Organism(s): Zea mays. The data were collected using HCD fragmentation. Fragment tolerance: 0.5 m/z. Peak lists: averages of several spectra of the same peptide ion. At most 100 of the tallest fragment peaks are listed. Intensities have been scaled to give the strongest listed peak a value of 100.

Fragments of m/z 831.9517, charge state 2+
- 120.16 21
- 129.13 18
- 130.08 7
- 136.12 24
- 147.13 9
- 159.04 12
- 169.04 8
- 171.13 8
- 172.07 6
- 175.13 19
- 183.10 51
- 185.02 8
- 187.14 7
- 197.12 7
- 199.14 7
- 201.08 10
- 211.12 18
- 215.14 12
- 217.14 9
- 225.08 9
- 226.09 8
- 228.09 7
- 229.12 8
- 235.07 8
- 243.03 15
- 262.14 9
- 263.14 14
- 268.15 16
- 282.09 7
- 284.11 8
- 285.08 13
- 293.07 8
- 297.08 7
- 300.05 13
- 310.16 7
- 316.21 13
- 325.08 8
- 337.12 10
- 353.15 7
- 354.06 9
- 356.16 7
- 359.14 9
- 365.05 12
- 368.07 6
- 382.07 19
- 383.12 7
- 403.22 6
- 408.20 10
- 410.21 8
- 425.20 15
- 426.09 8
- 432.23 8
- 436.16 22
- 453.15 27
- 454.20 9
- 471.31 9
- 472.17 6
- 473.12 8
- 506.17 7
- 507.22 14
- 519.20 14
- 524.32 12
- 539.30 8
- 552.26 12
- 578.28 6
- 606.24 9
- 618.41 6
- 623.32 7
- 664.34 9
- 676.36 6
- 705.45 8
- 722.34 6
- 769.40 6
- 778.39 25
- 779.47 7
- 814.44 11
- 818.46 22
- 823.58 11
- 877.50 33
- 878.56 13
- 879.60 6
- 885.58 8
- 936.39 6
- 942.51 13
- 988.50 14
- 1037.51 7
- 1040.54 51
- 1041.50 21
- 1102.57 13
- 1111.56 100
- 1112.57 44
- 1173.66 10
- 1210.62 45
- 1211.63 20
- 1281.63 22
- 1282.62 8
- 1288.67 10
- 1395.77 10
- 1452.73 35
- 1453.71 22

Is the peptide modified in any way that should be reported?
No, none to report.

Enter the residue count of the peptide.
A total of 16 residues.

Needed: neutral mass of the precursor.
(m/z − 1.00728) × 2 = 1661.889 Da.

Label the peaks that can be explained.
{"y1 +R": 175.13, "y3 +LA": 359.14, "y4 +F": 506.17, "y6 +SA": 664.34, "y7 +N": 778.39, "y8 +V": 877.50, "y9 +Y": 1040.54, "y10 +A": 1111.56, "y11 +V": 1210.62, "y12 +A": 1281.63, "y13 +N": 1395.77, "y14 +G": 1452.73, "b2 +PL": 211.12, "b3 +G": 268.15, "b4 +N": 382.07, "b5 +A": 453.15, "b6 +V": 552.26, "b7 +A": 623.32, "b9 +YV": 885.58, "y2-H2O": 228.09, "y2-NH3": 229.12, "b5-NH3": 436.16, "b7-NH3": 606.24, "b8-NH3": 769.40, "a2": 183.10, "a5": 425.20, "a6": 524.32, "imm(F)": 120.16, "imm(Y)": 136.12, "b4 iso1": 383.12, "b5 iso1": 454.20, "y7 iso1": 779.47, "y8 iso1": 878.56, "y9 iso1": 1041.50, "y10 iso1": 1112.57, "y11 iso1": 1211.63, "y12 iso1": 1282.62, "y14 iso1": 1453.71}

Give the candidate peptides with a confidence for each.
  PLGNAVAYVNSAFLAR (99%)

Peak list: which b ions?
b2, b3, b4, b5, b6, b7 and b9.

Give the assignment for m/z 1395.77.
For m/z 1395.77, the assignment is y13: the last 13 residues (NAVAYVNSAFLAR), charge 1+.

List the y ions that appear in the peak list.
y1, y3, y4, y6, y7, y8, y9, y10, y11, y12, y13 and y14.

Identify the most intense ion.
The peak at m/z 1111.56 is the ion y10, which here means the last 10 residues (AYVNSAFLAR), charge 1+.